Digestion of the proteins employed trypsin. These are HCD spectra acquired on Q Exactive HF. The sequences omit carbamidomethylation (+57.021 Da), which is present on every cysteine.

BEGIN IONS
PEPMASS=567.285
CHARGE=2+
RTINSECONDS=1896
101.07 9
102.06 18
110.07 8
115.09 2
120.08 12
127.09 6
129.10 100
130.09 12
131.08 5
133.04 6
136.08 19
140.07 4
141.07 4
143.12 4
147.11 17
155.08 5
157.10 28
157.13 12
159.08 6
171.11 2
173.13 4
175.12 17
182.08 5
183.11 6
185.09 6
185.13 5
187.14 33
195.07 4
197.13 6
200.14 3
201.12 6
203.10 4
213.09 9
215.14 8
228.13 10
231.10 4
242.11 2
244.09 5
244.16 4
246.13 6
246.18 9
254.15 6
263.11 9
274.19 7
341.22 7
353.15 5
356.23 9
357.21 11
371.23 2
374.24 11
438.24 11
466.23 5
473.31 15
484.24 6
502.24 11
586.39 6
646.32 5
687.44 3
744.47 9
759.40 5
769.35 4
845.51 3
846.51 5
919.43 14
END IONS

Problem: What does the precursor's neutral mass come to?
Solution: That works out to 1132.555 Da: (m/z − 1.00728) × 2.

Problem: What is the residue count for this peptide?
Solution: Number of residues: 9.

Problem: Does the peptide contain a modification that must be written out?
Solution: No modifications to list.

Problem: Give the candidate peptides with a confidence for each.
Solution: {"TICLNEEVR": "near certain"}

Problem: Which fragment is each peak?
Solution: [(175.12, "y1 +R"), (274.19, "y2 +V"), (646.32, "y5 +NEE"), (759.40, "y6 +L"), (919.43, "y7 +C"), (215.14, "b2 +TI"), (197.13, "b2-H2O"), (187.14, "a2"), (102.06, "imm E"), (133.04, "imm C(cam)")]
Probable co-eluting peptide: GVETGTLVQVK (2+, m/z 565.82): y1 147.11, b2 157.10, y2 246.18, y3 374.24, y4 473.31, y5 586.39, y6 687.44, y8 845.51